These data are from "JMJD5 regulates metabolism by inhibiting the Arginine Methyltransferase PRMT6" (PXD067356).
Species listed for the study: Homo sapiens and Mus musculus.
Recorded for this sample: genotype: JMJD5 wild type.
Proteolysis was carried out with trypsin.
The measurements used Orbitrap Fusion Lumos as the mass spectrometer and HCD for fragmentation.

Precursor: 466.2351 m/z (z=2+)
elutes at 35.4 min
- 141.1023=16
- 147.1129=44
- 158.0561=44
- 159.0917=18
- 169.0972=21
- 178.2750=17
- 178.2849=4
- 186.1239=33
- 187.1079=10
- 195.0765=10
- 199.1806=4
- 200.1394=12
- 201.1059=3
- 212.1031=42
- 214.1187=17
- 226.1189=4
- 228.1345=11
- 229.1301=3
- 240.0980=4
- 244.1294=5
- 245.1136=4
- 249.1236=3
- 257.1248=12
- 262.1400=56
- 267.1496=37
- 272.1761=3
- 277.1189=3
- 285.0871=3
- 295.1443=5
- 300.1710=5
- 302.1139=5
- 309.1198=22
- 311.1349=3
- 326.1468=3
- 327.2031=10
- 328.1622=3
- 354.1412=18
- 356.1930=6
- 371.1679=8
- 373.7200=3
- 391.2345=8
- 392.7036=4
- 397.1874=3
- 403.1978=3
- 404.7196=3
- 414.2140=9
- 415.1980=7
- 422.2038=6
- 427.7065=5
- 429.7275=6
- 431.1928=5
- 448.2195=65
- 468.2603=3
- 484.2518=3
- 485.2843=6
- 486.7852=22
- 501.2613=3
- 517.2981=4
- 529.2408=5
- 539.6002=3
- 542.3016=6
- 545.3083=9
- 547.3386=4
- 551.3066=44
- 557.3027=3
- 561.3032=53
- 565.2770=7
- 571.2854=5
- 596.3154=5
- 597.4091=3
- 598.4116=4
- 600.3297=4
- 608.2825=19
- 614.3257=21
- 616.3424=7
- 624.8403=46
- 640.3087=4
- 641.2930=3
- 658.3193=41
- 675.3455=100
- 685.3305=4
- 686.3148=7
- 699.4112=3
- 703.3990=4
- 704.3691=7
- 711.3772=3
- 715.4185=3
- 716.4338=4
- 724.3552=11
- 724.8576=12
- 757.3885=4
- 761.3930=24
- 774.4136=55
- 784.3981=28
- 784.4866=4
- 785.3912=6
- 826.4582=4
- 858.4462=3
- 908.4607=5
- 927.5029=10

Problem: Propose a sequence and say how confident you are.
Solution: [Carbamyl]-NVNLWDK
Posterior probability: 90%

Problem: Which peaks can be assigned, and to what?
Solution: 147.11 (y1), 158.06 (b1), 159.09 (imm W), 186.12 (int(VN-28)), 200.14 (int(NL-28)), 214.12 (int(VN)), 228.13 (int(NL)), 229.13 (a2), 240.10 (b2-17), 244.13 (y2-18), 245.11 (y2-17), 257.12 (b2), 262.14 (y2), 272.18 (int(LW-28)), 300.17 (int(LW)), 302.11 (int(WD)), 327.20 (int(VNL)), 354.14 (b3-17), 371.17 (b3), 414.21 (int(NLW)), 415.20 (int(LWD)), 431.19 (y3-17), 448.22 (y3), 484.25 (b4), 529.24 (int(NLWD)), 561.30 (y4), 658.32 (y5-17), 675.35 (y5), 757.39 (y6-17), 774.41 (y6)

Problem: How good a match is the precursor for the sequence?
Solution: Using the theoretical m/z of 466.2352, one obtains an error of -0.3 ppm.

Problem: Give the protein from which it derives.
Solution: Trinucleotide repeat-containing gene 6B protein (TNRC6B, Q9UPQ9, Homo sapiens), residues 906 to 912; number of other genes with the same peptide: 1.

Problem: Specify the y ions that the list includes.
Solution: y1, y2, y3, y4, y5 and y6.

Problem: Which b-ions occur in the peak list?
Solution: b1, b2, b3 and b4.